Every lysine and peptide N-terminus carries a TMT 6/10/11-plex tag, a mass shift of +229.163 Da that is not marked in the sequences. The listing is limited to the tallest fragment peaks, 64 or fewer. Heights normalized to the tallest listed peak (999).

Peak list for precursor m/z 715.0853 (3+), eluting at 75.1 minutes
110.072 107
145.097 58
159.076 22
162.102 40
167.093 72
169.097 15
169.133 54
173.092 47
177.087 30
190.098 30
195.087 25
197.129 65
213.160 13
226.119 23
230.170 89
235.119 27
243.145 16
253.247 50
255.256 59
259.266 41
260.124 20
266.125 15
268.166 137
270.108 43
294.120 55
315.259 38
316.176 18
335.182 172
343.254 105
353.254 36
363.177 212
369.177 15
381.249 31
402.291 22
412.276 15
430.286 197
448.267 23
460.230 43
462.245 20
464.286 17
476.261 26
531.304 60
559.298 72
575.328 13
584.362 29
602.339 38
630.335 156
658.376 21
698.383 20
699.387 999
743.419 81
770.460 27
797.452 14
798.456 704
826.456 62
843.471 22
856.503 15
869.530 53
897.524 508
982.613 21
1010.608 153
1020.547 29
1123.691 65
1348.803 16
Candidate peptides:
  LSPGDVVIIPAGHPVAITAS, 99%
Modifications: only the fixed ones
Molecular formula: C95[13C]4H164N23[15N]O28
Calculated mass: 2142.2251 Da
Mass error: +4.2 ppm
Backbone bonds with an ion: 11 of 19
Measured neutral mass: 2142.234 Da
Peptide ends: one end was not made by the enzyme
Peak identities:
110.072 107 imm(H)
145.097 58 TA-28 internal
159.076 22 y_2-18
162.102 40 unassigned
167.093 72 GH-28 internal
169.097 15 PA internal
169.133 54 PV-28 internal
173.092 47 TA internal
177.087 30 y_2
190.098 30 unassigned
195.087 25 GH internal
197.129 65 PV internal
213.160 13 VI internal
226.119 23 PAG internal
230.170 89 cleaved tag
235.119 27 HP internal
243.145 16 unassigned
253.247 50 unassigned
255.256 59 unassigned
259.266 41 unassigned
260.124 20 y_3-18
266.125 15 AGH internal
268.166 137 PVA internal
270.108 43 PGD internal
294.120 55 unassigned
315.259 38 a_1
316.176 18 unassigned
335.182 172 unassigned
343.254 105 b_1
353.254 36 unassigned
363.177 212 PAGH internal
369.177 15 PGDV internal
381.249 31 PVAI internal
402.291 22 a_2
412.276 15 b_2-18
430.286 197 b_2
448.267 23 unassigned
460.230 43 PAGHP internal
462.245 20 unassigned
464.286 17 unassigned
476.261 26 unassigned
531.304 60 unassigned
559.298 72 PAGHPV internal
575.328 13 unassigned
584.362 29 b_4
602.339 38 unassigned
630.335 156 unassigned
658.376 21 y_7
698.383 20 unassigned
699.387 999 b_5
743.419 81 unassigned
770.460 27 a_6
797.452 14 unassigned
798.456 704 b_6
826.456 62 unassigned
843.471 22 unassigned
856.503 15 unassigned
869.530 53 a_7
897.524 508 b_7
982.613 21 a_8
1010.608 153 b_8
1020.547 29 y_11
1123.691 65 b_9
1348.803 16 b_12

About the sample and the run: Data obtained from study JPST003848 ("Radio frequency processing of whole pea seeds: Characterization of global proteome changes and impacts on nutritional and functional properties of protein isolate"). Sample origin: Lathyrus oleraceus subsp. oleraceus. Experimental condition: material: seed protein isolate. Digestion: trypsin. Acquired on Q Exactive.